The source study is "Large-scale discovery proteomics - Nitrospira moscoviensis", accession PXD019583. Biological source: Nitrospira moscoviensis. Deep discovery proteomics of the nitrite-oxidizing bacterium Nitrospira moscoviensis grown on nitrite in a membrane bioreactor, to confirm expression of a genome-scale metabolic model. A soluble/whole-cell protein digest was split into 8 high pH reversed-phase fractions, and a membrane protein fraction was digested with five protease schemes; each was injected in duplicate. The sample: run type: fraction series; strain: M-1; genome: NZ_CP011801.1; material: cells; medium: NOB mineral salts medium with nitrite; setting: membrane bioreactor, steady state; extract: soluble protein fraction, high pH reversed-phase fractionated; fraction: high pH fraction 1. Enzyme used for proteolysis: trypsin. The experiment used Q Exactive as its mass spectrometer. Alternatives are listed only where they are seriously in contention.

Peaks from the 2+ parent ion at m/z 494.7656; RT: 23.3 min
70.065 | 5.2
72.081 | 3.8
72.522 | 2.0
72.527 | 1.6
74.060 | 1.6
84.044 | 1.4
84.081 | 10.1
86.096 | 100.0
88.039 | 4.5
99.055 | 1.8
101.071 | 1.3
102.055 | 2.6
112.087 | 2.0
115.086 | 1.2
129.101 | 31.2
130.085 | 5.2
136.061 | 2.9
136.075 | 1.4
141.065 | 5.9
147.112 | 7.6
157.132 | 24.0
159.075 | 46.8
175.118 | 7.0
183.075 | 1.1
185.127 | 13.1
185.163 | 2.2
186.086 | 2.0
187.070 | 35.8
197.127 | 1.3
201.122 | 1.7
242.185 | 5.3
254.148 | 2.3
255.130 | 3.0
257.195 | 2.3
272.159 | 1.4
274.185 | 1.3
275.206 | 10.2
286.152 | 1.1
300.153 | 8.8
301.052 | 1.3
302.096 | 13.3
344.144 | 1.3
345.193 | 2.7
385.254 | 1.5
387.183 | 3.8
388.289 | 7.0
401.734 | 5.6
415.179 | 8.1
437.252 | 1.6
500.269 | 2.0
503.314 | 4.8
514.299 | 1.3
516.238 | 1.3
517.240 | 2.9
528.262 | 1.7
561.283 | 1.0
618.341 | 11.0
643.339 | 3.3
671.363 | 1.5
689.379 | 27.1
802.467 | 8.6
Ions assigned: 147.112 (y1), 275.206 (y2), 388.289 (y3), 503.314 (y4), 618.341 (y5), 689.379 (y6), 345.193 (y6²⁺), 802.467 (y7), 401.734 (y7²⁺), 437.252 (y8²⁺), 187.070 (b2), 300.153 (b3), 129.101 (y1-H2O), 130.085 (y1-NH3), 257.195 (y2-H2O), 671.363 (y6-H2O), 88.039 (a1), 159.075 (a2), 272.159 (a3), 157.132 (int AL-CO), 185.127 (int AL), 242.185 (int LK), 302.096 (int ADD), 344.144 (int DDL), 415.179 (int LADD), 84.081 (immonium K-NH3), 86.096 (immonium L/I)
Interpretation: DALADDLKK
Confidence in the match: 99%
Also possible: none
Formula: C42H73N11O16
Precursor mass error: -7.1 ppm
Backbone bonds with an ion: 8 of 8
Precursor neutral mass: 987.517 Da